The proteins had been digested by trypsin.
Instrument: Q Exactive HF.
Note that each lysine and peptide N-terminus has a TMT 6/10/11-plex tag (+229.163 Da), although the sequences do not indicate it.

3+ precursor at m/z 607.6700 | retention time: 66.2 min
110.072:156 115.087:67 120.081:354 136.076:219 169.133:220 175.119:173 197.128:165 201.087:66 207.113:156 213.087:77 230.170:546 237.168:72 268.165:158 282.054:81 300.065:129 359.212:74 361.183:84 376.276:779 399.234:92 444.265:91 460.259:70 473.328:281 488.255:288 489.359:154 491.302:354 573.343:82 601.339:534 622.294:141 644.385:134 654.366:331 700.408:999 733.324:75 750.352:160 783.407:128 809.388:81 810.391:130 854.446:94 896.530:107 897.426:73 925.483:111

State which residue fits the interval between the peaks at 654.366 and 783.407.
The spacing comes out at 129.041. That corresponds to glutamate (E), residue mass 129.043.

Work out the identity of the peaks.
| m/z | ion |
|---|---|
| 376.276 | y1 +K |
| 491.302 | y2 +D |
| 654.366 | y3 +Y |
| 783.407 | y4 +E |
| 854.446 | y5 +A |
| 925.483 | y6 +A |
| 359.212 | b1 +E |
| 488.255 | b2 +E |
| 601.339 | b3 +I |
| 700.408 | b4 +V |
| 896.530 | b6 +PV |
| 460.259 | a2 |
| 573.343 | a3 |
| 169.133 | VP-28 internal |
| 197.128 | VP internal |
| 201.087 | AE internal |
| 268.165 | PVA internal |
| 136.076 | Imm-Y |
| 230.170 | cleaved tag |

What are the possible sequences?
EEIVPVAAEYDK [0.99]

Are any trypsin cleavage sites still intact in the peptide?
Zero.

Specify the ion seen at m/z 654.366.
m/z 654.366 is due to y3, that is, the last 3 residues (YDK), charge 1+.

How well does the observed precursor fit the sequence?
Referenced to the computed m/z of 607.6731, the error is -5.0 ppm.

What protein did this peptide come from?
Medium-chain specific acyl-CoA dehydrogenase, mitochondrial (ACADM, A0A3Q2HVF7), residues 64 to 75.